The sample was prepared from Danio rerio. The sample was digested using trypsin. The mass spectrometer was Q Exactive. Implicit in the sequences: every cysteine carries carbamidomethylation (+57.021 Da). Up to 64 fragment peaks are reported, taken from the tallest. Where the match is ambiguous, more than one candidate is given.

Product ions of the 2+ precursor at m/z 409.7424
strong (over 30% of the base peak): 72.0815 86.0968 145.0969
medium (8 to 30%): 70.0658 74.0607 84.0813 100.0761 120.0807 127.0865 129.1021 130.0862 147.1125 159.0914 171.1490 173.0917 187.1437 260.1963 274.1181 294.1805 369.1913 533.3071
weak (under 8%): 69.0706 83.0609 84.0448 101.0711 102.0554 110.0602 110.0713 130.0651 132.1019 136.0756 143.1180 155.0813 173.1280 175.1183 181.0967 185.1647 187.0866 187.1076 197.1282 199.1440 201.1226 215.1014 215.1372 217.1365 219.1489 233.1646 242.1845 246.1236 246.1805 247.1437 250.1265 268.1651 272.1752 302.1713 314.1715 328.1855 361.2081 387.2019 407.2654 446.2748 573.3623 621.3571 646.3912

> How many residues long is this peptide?
7 residues long.

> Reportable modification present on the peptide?
None.

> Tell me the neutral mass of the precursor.
The value is 817.470 Da, the product of (m/z − 1.00728) and 2.

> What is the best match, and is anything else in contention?
ATISWIK - 98%

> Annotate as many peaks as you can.
mz,ion
74.0607,T immonium
84.0813,K-NH3 immonium
86.0968,L/I immonium
129.1021,y1-H2O
130.0862,y1-NH3
145.0969,a2
147.1125,y1
155.0813,b2-H2O
159.0914,W immonium
173.0917,b2
242.1845,y2-H2O
260.1963,y2
268.1651,b3-H2O
302.1713,internal TIS
369.1913,internal ISW-H2O
387.2019,internal ISW
446.2748,y3
533.3071,y4
646.3912,y5

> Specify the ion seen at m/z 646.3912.
m/z 646.3912, ion y5, the last 5 residues (ISWIK), charge 1+.

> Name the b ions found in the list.
b2.